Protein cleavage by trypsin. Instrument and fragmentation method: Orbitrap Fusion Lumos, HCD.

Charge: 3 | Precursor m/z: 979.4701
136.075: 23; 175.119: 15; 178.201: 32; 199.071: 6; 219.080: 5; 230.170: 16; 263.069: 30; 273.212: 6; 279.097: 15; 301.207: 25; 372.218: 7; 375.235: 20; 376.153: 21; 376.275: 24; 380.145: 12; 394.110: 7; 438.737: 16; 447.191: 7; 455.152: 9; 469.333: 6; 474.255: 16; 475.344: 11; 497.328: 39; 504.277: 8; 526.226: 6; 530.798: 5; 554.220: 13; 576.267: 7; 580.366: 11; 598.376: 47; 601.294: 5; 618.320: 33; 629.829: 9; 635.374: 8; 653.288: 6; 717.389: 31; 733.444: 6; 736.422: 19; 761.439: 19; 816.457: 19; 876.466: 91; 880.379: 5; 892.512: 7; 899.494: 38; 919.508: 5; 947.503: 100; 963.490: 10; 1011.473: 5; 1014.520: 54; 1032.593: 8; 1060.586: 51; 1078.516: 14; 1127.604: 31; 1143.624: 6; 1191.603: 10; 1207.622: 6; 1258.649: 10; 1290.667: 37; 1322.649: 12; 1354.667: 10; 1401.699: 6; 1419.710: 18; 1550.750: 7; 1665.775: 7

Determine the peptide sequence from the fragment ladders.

Precursor record: m/z 979.4701 | charge 3+ | neutral mass 2935.388 Da.

y-ion ladder, read starting at the C-terminus, from H2O plus a proton (19.018):
y1 175.119: +156.101 = R
y3 375.235: +200.116 = a gap that may be L/I + S, or T + V (this step gives no order)
y4 504.277: +129.042 = E
y5 618.320: +114.043 = N
y6 717.389: +99.069 = V
y7 816.457: +99.068 = V
y8 963.490: +147.033 = M(+15.99)
y9 1078.516: +115.026 = D
y10 1191.603: +113.087 = L/I
y11 1354.667: +163.064 = Y
The gap from the last y ion to the whole peptide (MH+) is 1581.73, which corresponds to a stretch of undetermined residues

b ions in order from the N-terminus, measured from a proton (1.007):
b1 301.207: +300.200 = A with the terminal +229.16
b3 497.328: +196.121 = a gap that may be P + V (this step gives no order)
b4 598.376: +101.048 = T
b5 761.439: +163.063 = Y
b6 876.466: +115.027 = D
b7 947.503: +71.037 = A
b8 1060.586: +113.083 = L/I
b9 1207.622: +147.036 = M(+15.99)
b10 1322.649: +115.027 = D

From b 1322.649, y 1354.667 and the neutral mass: 260.09 = a gap that may be E + M (this step gives no order)

Result: (+229.16)-A<196.121>TYDALM(+15.99)D<260.09>YLDM(+15.99)VVNE<200.116>R, incomplete where a mass is shown. L is written for L/I.

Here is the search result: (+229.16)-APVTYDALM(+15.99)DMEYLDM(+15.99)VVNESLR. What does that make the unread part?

196.121 = PV (calculated 196.121)
260.09 = ME (calculated 260.083)
200.116 = SL (calculated 200.116)
Peptide mass: 2935.386 Da (calculated).

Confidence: 0.98
Peak annotations:
ion	m/z
Y immonium	136.075
y1	175.119
intact tag	230.170
internal M(+15.99)D	263.069
a1	273.212
internal YD	279.097
b1	301.207
y3	375.235
internal LM(+15.99)D	376.153
internal TYD	380.145
internal M(+15.99)DM	394.110
internal DALM(+15.99)	447.191
a3	469.333
b3	497.328
y4	504.277
internal PVTYD	576.267
b4-H2O	580.366
b4	598.376
y5-NH3	601.294
y5	618.320
y6	717.389
a5	733.444
b5	761.439
y7	816.457
b6	876.466
y8-CH4SO	899.494
a7	919.508
b7	947.503
y8	963.490
y9-CH4SO	1014.520
a8	1032.593
b8	1060.586
y9	1078.516
y10-CH4SO	1127.604
b9-CH4SO	1143.624
y10	1191.603
b9	1207.622
b10-CH4SO	1258.649
y11-CH4SO	1290.667
b10	1322.649
y11	1354.667
y12-CH4SO	1419.710
y13-CH4SO	1550.750
y14-CH4SO	1665.775